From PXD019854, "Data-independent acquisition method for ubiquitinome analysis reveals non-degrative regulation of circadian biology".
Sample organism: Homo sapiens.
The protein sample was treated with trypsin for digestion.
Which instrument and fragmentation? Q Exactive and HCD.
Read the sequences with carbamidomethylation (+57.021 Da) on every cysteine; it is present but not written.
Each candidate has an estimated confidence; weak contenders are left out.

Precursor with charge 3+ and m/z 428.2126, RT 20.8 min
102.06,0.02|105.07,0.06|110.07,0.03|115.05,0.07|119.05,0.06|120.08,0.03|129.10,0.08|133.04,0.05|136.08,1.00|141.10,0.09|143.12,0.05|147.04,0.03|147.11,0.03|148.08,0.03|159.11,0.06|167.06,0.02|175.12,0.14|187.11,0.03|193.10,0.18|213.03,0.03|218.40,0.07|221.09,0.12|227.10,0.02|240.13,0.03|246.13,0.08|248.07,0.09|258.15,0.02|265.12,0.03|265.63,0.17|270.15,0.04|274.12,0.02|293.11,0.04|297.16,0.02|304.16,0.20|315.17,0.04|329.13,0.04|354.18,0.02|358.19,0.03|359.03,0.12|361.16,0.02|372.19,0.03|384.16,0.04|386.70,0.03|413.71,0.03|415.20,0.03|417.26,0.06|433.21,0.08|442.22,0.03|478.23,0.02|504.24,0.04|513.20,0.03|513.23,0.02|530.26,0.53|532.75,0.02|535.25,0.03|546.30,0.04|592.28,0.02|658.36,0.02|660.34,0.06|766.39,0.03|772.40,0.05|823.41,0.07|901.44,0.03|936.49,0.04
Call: VSCLYNEK[GG]R (99%)
Formula: C53H87N17O18S; Calculated monoisotopic mass: 1281.6136 Da; Backbone bonds with an ion: 7 of 8; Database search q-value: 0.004; Measured neutral mass: 1281.616 Da; Stretches of unproven order: V1-S2
Peak identities: 102.06 imm. E; 133.04 imm. C(cam); 136.08 imm. Y; 159.11 a2; 175.12 y1; 187.11 b2; 329.13 b3-H2O; 361.16 internal-SCL; 417.26 y2; 442.22 b4-H2O; 546.30 y3; 660.34 y4; 823.41 y5; 936.49 y6